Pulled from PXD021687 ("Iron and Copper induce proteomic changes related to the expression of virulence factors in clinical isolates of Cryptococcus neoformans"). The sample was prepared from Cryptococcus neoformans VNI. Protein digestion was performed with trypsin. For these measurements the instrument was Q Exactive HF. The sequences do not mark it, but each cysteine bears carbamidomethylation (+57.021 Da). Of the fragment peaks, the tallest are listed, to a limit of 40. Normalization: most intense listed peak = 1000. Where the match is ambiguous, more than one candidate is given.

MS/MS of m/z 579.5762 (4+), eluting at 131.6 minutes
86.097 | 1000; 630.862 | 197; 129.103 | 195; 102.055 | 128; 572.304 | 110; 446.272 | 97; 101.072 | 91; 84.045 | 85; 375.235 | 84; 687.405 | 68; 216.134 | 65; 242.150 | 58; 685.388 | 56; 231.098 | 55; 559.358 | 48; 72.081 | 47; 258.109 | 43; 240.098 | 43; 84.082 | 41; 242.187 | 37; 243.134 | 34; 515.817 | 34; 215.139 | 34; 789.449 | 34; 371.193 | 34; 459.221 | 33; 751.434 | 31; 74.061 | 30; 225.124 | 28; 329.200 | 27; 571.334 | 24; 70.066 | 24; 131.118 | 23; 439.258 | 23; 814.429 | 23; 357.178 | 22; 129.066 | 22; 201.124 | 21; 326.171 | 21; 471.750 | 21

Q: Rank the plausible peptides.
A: SKQDLLEQLTELKTELASLR (0.99)

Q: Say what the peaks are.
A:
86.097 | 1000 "imm(L/I)"; 630.862 | 197 "y(11)^2"; 129.103 | 195 "unknown"; 102.055 | 128 "imm(E)"; 572.304 | 110 "b(5)"; 446.272 | 97 "y(4)"; 101.072 | 91 "imm(Q)"; 84.045 | 85 "imm(E-H2O)"; 375.235 | 84 "y(3)"; 687.405 | 68 "y(12)^2"; 216.134 | 65 "b(2)"; 242.150 | 58 "internal-QL"; 685.388 | 56 "b(6)"; 231.098 | 55 "internal-TE"; 559.358 | 48 "y(5)"; 72.081 | 47 "unknown"; 258.109 | 43 "internal-EQ"; 240.098 | 43 "internal-EQ-H2O"; 84.082 | 41 "imm(K-NH3)"; 242.187 | 37 "internal-LK"; 243.134 | 34 "internal-LE"; 515.817 | 34 "y(9)^2"; 215.139 | 34 "internal-LT"; 789.449 | 34 "y(7)"; 371.193 | 34 "internal-LEQ"; 459.221 | 33 "b(4)"; 751.434 | 31 "y(13)^2"; 74.061 | 30 "imm(T)"; 225.124 | 28 "internal-LE-H2O"; 329.200 | 27 "unknown"; 571.334 | 24 "y(10)-H2O^2"; 70.066 | 24 "unknown"; 131.118 | 23 "unknown"; 439.258 | 23 "unknown"; 814.429 | 23 "b(7)"; 357.178 | 22 "internal-QDL"; 129.066 | 22 "unknown"; 201.124 | 21 "internal-SL"; 326.171 | 21 "unknown"; 471.750 | 21 "b(8)^2"

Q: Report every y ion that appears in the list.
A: y3, y4, y5, y7, y9, y11, y12 and y13.

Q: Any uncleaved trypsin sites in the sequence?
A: Count: 2. Location: after K2 and K13.

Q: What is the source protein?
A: Large subunit ribosomal protein L29 (CNAG_00771, J9VF13), residues 17 to 36.